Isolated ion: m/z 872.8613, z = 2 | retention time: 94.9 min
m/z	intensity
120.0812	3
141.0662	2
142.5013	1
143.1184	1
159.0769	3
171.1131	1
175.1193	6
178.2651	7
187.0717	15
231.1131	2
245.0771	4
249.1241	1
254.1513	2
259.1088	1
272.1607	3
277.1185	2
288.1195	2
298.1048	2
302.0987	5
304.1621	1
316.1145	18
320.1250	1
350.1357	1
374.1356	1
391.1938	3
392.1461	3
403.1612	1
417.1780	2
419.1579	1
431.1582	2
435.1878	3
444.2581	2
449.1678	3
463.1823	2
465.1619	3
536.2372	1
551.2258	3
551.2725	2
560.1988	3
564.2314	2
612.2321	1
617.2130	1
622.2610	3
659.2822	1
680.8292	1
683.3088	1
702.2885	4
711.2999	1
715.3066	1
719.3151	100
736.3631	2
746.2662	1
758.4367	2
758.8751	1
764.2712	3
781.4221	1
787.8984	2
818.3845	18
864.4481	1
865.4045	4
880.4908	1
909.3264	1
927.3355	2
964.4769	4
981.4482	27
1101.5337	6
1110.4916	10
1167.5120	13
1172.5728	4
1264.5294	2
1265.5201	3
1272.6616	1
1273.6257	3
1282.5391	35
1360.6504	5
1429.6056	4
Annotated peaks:
* 175.1193 = y1 +R
* 304.1621 = y2 +E
* 391.1938 = y3 +S
* 551.2258 = y4 +C[Carbamidomethyl]
* 622.2610 = y5 +A
* 719.3151 = y6 +P
* 818.3845 = y7 +V
* 981.4482 = y8 +Y
* 1110.4916 = y9 +E
* 1167.5120 = y10 +G
* 1282.5391 = y11 +N[Deamidated]
* 1429.6056 = y12 +F
* 715.3066 = y12^2+
* 187.0717 = b2 +AD
* 316.1145 = b3 +E
* 463.1823 = b4 +F
* 764.2712 = b7 +N[Deamidated]GE
* 927.3355 = b8 +Y
* 702.2885 = y6-17
* 1264.5294 = y11-18
* 1265.5201 = y11-17
* 298.1048 = b3-18
* 560.1988 = b5-18
* 746.2662 = b7-18
* 909.3264 = b8-18
* 159.0769 = a2
* 288.1195 = a3
* 435.1878 = a4
* 245.0771 = int DE
* 249.1241 = int EF-28
* 259.1088 = int EF-18
* 277.1185 = int EF
* 302.0987 = int N[Deamidated]GE
* 320.1250 = int FN[Deamidated]G
* 350.1357 = int GEY
* 374.1356 = int DEF-18
* 392.1461 = int DEF
* 449.1678 = int EFN[Deamidated]G
* 465.1619 = int N[Deamidated]GEY
* 120.0812 = imm(F)
Possible peptides:
  ADEFN[Deamidated]GEYVPAC[Carbamidomethyl]SER [0.99]
Chemical formula: C73H105N19O29S
Calculated mass: 1743.7046 Da
Mass error: +2.0 ppm
Matched intensity: 80%
Cleavages seen: 13 of 14
Organism: Rhizobium etli
Precursor neutral mass: 1743.708 Da
Residues the ladder does not order: A1-D2

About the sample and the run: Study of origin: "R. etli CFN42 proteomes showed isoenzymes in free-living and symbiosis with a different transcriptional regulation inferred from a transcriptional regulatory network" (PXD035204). The material is from Rhizobium etli CFN 42. Sample conditions: strain: CFN42; material: free-living cells; setting: free-living culture; time: 6 h growth; medium: minimal medium with ammonium chloride and succinate. The digest was prepared with trypsin. Mass spectrometer LTQ, fragmentation HCD.